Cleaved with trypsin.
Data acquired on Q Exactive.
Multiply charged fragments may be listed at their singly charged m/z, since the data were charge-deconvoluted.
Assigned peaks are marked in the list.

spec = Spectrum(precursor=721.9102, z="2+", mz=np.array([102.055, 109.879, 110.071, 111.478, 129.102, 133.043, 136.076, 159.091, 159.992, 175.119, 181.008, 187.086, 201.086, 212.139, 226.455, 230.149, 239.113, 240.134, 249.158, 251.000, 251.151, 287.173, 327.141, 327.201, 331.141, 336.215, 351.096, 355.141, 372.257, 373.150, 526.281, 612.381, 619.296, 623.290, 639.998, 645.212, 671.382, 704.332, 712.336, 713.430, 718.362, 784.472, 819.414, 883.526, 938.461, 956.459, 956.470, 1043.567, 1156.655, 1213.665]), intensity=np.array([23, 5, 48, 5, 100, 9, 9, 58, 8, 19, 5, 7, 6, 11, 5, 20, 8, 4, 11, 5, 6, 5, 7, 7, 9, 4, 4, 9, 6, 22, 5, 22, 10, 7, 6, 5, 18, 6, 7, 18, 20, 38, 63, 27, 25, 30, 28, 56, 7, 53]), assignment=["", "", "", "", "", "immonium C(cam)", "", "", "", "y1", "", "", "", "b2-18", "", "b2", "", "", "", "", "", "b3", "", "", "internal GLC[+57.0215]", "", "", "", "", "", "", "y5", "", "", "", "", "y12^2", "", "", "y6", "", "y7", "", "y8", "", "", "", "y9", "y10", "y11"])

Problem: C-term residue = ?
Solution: Arginine, written R.

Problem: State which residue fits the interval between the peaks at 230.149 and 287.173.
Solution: The distance between the peaks is 57.024, which fits the residue mass of glycine (G), 57.021.

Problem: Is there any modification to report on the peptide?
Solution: Yes, record carbamidomethylation on C5.

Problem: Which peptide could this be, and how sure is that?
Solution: TKGLC[+57.0215]VATPVQLR
Estimated probability: 0.99
Not ruled out: nothing close

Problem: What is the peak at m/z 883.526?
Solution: The annotation at m/z 883.526 is y8, which stands for the last 8 residues (VATPVQLR), charge 1+.

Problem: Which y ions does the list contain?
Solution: y1, y5, y6, y7, y8, y9, y10, y11 and y12.

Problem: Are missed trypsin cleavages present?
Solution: The count is 1, after K2.

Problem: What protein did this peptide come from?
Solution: Complement C4-A (C4A, P0C0L4), residues 816 to 828 (shared; other genes: 1).